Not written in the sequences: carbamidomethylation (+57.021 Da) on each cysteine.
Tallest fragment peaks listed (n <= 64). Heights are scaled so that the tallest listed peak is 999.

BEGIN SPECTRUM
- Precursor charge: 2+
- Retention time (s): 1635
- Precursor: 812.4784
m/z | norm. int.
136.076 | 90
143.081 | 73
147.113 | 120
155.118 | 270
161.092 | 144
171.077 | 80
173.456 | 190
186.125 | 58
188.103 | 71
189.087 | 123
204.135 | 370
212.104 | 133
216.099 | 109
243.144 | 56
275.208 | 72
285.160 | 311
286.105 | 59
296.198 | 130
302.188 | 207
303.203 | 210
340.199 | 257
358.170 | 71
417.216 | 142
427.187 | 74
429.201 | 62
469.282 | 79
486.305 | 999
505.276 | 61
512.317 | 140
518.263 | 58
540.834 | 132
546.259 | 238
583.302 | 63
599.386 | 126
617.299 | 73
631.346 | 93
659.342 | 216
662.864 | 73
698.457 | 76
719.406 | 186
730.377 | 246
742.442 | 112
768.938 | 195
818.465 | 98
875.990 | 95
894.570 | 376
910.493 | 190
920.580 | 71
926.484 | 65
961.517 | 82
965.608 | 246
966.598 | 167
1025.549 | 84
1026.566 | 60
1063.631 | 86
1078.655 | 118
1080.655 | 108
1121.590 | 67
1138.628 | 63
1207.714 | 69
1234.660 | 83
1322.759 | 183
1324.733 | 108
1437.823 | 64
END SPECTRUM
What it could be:
1) (+26.02)-FKDEIAPVVIPNKK [0.80]
Peak labels:
y4	486.305
y8	894.570
b2-NH3	285.160
PNK internal	340.199
y9	965.608
b6	730.377
b4	546.259
b5	659.342
b2	302.188
y12	1322.759
b3	417.216
PN internal	212.104
PVV internal	296.198
y5	599.386
y1	147.113
a5	631.346
b9	1025.549
y4-NH3	469.282
y6	698.457
y2	275.208
b8	926.484
b10	1138.628
DEIA internal	429.201
a4	518.263
NK internal	243.144

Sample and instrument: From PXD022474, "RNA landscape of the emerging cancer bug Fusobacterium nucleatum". The material is from Fusobacterium nucleatum subsp. nucleatum ATCC 23726. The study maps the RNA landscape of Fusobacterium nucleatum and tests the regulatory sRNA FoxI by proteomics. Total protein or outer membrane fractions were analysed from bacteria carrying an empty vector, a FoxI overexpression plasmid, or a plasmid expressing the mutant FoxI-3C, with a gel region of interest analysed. Sample conditions: strain: ATCC 23726. The peptides come from proteins digested with trypsin. Fragmentation by HCD; spectra measured on Orbitrap Fusion.